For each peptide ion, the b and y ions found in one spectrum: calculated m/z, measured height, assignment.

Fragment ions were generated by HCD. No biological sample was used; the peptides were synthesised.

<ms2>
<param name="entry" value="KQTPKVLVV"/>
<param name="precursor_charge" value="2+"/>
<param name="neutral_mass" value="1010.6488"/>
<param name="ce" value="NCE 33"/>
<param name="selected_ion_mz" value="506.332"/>
<mz_array>118.086 217.155 228.134 257.161 341.716 358.208 398.258 447.792 455.261 557.402 583.356 654.455 682.425 755.503 795.509 883.561 894.577</mz_array>
<intensity_array>32 100 5 32 16 49 33 11 7 12 42 72 53 56 67 11 18</intensity_array>
<ion>"y1" "y2" "b4(2+)" "b2" "b6(2+)" "b3" "b7(2+)" "b8(2+)" "b4" "y5" "b5" "y6" "b6" "y7" "b7" "y8" "b8"</ion>
</ms2>

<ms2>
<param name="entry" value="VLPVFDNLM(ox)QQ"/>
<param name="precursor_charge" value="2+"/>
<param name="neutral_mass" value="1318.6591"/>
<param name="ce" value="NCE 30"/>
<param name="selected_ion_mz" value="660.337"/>
<mz_array>147.076 213.160 275.135 310.213 409.281 422.170 535.254 556.349 649.297 785.419 898.503 911.393 1010.461 1045.539 1107.514 1173.597</mz_array>
<intensity_array>100 50 58 23 7 51 9 5 6 7 8 8 2 3 25 3</intensity_array>
<ion>"y1" "b2" "y2" "b3" "b4" "y3" "y4" "b5" "y5" "b7" "b8" "y7" "y8" "b9" "y9" "b10"</ion>
</ms2>

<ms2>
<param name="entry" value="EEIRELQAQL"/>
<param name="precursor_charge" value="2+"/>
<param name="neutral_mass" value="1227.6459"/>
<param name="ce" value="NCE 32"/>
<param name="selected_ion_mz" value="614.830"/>
<mz_array>132.102 259.092 260.160 329.164 331.198 372.177 385.706 449.735 459.256 485.254 528.278 549.283 657.320 770.404 857.484 898.463 969.500 1097.559</mz_array>
<intensity_array>16 15 16 1 8 1 2 15 2 8 12 1 17 51 9 100 75 20</intensity_array>
<ion>"y1" "b2" "y2" "b5(2+)" "y3" "b3" "b6(2+)" "b7(2+)" "y4" "b8(2+)" "b4" "b9(2+)" "b5" "b6" "y7" "b7" "b8" "b9"</ion>
</ms2>

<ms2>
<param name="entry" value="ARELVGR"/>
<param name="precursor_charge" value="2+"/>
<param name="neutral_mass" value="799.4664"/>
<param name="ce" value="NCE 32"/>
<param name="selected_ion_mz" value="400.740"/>
<mz_array>175.119 228.146 232.140 331.209 357.188 365.222 444.293 470.272 569.341 573.336 626.362</mz_array>
<intensity_array>100 14 23 29 15 8 44 35 31 82 21</intensity_array>
<ion>"y1" "b2" "y2" "y3" "b3" "y6(2+)" "y4" "b4" "b5" "y5" "b6"</ion>
</ms2>

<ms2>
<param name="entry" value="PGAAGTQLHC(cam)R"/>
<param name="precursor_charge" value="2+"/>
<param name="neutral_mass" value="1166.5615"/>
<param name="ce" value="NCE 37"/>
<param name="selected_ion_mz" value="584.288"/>
<mz_array>155.081 175.119 226.119 335.150 472.209 585.293 713.351 814.399 871.420 942.457 1013.495 1070.516</mz_array>
<intensity_array>68 30 100 40 38 52 29 26 93 37 46 82</intensity_array>
<ion>"b2" "y1" "b3" "y2" "y3" "y4" "y5" "y6" "y7" "y8" "y9" "y10"</ion>
</ms2>

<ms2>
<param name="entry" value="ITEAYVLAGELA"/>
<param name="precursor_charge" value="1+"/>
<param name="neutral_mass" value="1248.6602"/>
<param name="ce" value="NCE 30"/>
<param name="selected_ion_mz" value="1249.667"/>
<mz_array>215.139 344.182 415.219 573.324 578.282 677.350 790.435 861.472 918.493 1047.536</mz_array>
<intensity_array>10 6 42 9 70 100 22 17 13 8</intensity_array>
<ion>"b2" "b3" "b4" "y6" "b5" "b6" "b7" "b8" "b9" "b10"</ion>
</ms2>

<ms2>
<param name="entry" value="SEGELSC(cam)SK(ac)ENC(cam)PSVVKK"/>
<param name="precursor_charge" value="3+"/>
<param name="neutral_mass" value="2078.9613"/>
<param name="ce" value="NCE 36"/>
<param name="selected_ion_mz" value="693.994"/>
<mz_array>147.113 217.082 274.103 275.208 374.276 657.429 739.361 782.877 817.460 839.419 931.503 932.451 1060.546 1230.651 1317.683</mz_array>
<intensity_array>54 100 45 78 43 94 16 18 35 33 61 37 54 31 49</intensity_array>
<ion>"y1" "b2" "b3" "y2" "y3" "y6" "y12(2+)" "y13(2+)" "y7" "y14(2+)" "y8" "y16(2+)" "y9" "y10" "y11"</ion>
</ms2>